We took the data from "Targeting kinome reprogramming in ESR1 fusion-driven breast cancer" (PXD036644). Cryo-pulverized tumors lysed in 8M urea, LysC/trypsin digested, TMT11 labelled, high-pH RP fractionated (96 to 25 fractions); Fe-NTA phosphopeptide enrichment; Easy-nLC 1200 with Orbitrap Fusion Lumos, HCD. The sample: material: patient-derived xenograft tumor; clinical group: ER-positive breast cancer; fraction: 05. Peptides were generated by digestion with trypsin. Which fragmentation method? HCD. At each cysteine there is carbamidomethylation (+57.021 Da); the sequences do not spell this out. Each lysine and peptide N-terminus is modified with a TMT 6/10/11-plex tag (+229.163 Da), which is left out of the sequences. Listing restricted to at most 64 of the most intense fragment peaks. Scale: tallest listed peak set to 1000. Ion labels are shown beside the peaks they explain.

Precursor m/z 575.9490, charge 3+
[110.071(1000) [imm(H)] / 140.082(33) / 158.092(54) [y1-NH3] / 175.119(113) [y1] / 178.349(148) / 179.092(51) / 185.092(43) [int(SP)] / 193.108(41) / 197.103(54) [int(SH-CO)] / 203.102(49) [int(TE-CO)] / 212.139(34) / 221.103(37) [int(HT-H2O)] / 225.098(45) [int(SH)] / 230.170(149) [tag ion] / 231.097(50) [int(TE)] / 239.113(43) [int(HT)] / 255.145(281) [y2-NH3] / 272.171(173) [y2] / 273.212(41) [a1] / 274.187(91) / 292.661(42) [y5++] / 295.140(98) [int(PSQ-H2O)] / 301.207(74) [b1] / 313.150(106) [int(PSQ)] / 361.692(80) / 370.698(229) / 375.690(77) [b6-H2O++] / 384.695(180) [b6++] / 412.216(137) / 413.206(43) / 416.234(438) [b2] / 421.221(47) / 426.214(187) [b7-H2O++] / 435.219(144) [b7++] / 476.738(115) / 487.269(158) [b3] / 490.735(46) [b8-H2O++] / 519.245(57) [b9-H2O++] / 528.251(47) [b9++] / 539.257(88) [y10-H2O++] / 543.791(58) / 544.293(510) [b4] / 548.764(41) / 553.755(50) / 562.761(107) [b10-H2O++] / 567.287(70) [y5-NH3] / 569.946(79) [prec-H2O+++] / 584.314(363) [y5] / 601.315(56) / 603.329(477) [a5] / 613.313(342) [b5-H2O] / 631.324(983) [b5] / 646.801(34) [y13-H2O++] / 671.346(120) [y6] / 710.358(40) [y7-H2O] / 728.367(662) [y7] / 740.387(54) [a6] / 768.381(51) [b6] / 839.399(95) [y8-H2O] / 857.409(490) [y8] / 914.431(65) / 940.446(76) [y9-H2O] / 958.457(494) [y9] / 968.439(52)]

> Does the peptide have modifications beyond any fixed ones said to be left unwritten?
No, none to report.

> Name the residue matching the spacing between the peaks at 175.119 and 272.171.
Subtraction gives 97.052, which matches the residue mass of proline (P) (97.053).

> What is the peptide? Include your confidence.
ADAGSHTEGSPSQPR - almost certain